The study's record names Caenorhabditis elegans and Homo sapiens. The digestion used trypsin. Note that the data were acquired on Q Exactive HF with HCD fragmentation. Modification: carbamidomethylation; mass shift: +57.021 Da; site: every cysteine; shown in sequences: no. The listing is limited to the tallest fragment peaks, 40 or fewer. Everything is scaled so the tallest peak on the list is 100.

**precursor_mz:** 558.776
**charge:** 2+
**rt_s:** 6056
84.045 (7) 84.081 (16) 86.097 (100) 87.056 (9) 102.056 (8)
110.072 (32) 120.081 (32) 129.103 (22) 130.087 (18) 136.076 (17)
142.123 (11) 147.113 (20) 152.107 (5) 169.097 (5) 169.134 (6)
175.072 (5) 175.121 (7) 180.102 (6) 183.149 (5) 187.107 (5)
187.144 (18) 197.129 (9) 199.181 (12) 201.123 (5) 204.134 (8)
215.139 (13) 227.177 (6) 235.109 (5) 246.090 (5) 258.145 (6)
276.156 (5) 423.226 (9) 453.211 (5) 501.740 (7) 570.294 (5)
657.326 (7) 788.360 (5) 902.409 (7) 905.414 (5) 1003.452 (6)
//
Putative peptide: LTNMSFFEK - 0.99
Monoisotopic mass: 1115.5321 Da
Explained intensity: 69%
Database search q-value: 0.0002
Protein match: Activin_recp domain-containing protein (CELE_Y106G6D.8, Q7K7C1)
Taxon: Caenorhabditis elegans
Residues whose order the peaks leave open: none
Peak identities: 84.045 (Imm-E-H2O) | 84.081 (Imm-K-NH3) | 86.097 (Imm-L/I) | 87.056 (Imm-N) | 102.056 (Imm-E) | 120.081 (Imm-F) | 129.103 (y1-H2O) | 130.087 (y1-NH3) | 147.113 (y1) | 187.144 (a2) | 197.129 (b2-H2O) | 215.139 (b2) | 235.109 (int. SF) | 246.090 (int. NM) | 258.145 (y2-H2O) | 276.156 (y2) | 423.226 (y3) | 570.294 (y4) | 657.326 (y5) | 788.360 (y6) | 902.409 (y7) | 1003.452 (y8)